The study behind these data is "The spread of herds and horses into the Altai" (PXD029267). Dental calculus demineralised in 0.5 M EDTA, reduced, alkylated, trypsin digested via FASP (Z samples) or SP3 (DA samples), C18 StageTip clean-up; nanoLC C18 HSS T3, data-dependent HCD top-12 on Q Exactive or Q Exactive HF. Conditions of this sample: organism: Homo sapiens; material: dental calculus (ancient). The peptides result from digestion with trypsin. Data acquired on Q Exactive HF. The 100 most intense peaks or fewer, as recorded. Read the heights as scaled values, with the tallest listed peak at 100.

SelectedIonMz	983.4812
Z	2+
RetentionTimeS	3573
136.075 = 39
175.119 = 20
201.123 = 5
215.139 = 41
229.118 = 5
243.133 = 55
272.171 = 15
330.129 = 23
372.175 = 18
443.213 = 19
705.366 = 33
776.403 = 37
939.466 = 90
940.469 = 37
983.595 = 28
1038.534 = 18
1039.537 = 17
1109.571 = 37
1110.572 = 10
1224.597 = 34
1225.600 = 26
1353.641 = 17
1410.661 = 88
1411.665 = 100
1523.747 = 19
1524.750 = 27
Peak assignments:
175.119 y1
272.171 y2
705.366 y7
776.403 y8
939.466 y9
1038.534 y10
1109.571 y11
1224.597 y12
1353.641 y13
1410.661 y14
1523.747 y15
243.133 b2
372.175 b3
443.213 b4
215.139 a2
330.129 int(EEA)
136.075 immonium Y
940.469 y9 M+1
1039.537 y10 M+1
1110.572 y11 M+1
1225.600 y12 M+1
1411.665 y14 M+1
1524.750 y15 M+1
Possible identities:
#1 IEEALGEDAVYAGASAFPR - 0.99
Mods: none; Calculated mass: 1964.9480 Da; Precursor mass error: -0.1 ppm; Bonds covered: 13 of 18; Neutral mass: 1964.948 Da; Stretches of unproven order: I1-E2, G13-F17